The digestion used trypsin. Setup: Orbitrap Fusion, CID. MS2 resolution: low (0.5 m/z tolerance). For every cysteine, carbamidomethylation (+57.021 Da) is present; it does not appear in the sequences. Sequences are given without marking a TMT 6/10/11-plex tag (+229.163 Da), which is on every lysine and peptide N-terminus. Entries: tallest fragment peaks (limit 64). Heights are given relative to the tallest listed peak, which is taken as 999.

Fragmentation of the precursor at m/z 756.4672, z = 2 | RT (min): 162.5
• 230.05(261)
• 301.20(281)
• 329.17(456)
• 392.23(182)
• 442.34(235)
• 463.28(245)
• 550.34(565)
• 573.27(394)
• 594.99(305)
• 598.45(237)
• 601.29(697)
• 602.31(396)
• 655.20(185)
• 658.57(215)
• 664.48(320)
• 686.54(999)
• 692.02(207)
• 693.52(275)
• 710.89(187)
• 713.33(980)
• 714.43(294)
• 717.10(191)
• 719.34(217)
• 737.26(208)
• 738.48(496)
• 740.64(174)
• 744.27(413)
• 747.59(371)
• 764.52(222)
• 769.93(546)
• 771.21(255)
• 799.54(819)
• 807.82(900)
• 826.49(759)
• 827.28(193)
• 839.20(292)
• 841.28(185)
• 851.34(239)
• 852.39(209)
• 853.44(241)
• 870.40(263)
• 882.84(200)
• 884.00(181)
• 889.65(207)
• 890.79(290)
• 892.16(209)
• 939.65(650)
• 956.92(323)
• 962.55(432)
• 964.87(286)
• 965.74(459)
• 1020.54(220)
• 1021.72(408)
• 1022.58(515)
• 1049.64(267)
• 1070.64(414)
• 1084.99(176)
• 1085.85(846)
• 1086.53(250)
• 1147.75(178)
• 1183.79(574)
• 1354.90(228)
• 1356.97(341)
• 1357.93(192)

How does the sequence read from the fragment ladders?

Precursor m/z = 756.4672, charge = 2+, neutral mass = 1510.920 Da.

Here is the y series, read from the C-terminus and starting from water plus a proton (19.018):
y2 463.28: +444.26 = a gap (could be K(+229.16) + S, in either order)
y3 550.34: +87.06 = S
y4 713.33: +162.99 = Y
y5 826.49: +113.16 = L/I
y6 939.65: +113.16 = L/I
y7 1070.64: +130.99 = M
y8 1183.79: +113.15 = L/I
Gap between the last y ion and the whole peptide (MH+): 328.14 = V with the terminal +229.16

b series, read from the N-terminus, starting from a proton (1.007):
b1 329.17: +328.16 = V with the terminal +229.16
b2 442.34: +113.17 = L/I
b3 573.27: +130.93 = M
b4 686.54: +113.27 = L/I
b5 799.54: +113.00 = L/I
b6 962.55: +163.01 = Y
b7 1049.64: +87.09 = S
From the last b ion up to MH+ less water: 444.28 = a gap (could be K(+229.16) + S, in either order)

The steps fix VLMLLYS[gap 444.26], where a mass stands for residues that they leave open. Leu and Ile weigh the same, so both are written L.

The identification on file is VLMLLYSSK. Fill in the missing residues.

444.26 = SK[TMT6plex] (calculated 444.290)
Whole peptide: calculated 1510.920 Da, measured 1510.920.

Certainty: confident, 99%
Peak identities: b_4 at 686.54 | y_4 at 713.33 | b_5 at 799.54 | y_5 at 826.49 | y_6 at 939.65 | y_8 at 1183.79 | y_3 at 550.34 | b_1 at 329.17 | b_6 at 962.55 | y_7 at 1070.64 | b_3 at 573.27 | parent-H2O++ at 747.59 | y_4 iso1 at 714.43 | a_1 at 301.20 | b_7 at 1049.64 | y_2 at 463.28 | b_2 at 442.34